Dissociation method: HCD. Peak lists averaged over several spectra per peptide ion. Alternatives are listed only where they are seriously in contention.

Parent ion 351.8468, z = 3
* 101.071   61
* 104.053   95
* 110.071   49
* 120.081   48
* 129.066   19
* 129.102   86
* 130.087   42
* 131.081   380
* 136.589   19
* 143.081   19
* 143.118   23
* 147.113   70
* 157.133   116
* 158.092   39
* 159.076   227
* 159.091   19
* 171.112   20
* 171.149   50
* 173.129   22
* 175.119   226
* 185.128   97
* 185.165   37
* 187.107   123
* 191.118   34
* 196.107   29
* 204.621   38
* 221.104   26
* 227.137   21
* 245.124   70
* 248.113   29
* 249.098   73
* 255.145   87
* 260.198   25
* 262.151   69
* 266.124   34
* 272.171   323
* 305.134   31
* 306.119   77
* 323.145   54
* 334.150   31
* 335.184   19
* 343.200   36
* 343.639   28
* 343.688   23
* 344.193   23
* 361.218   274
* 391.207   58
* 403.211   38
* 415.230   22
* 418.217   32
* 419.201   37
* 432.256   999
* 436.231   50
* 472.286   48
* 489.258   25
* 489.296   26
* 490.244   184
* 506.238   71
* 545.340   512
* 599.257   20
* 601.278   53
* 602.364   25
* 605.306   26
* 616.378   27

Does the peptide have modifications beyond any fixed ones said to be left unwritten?
Negative.

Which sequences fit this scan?
* QHGLQSMPR | 99%

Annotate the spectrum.
* 101.071 = a1
* 104.053 = Imm-M
* 110.071 = Imm-H
* 136.589 = y2(2+)
* 158.092 = y1-17
* 175.119 = y1
* 248.113 = b2-18
* 249.098 = b2-17
* 255.145 = y2-17
* 266.124 = b2
* 272.171 = y2
* 305.134 = b3-18
* 306.119 = b3-17
* 323.145 = b3
* 403.211 = y3
* 418.217 = b4-18
* 419.201 = b4-17
* 436.231 = b4
* 490.244 = y4
* 601.278 = y5-17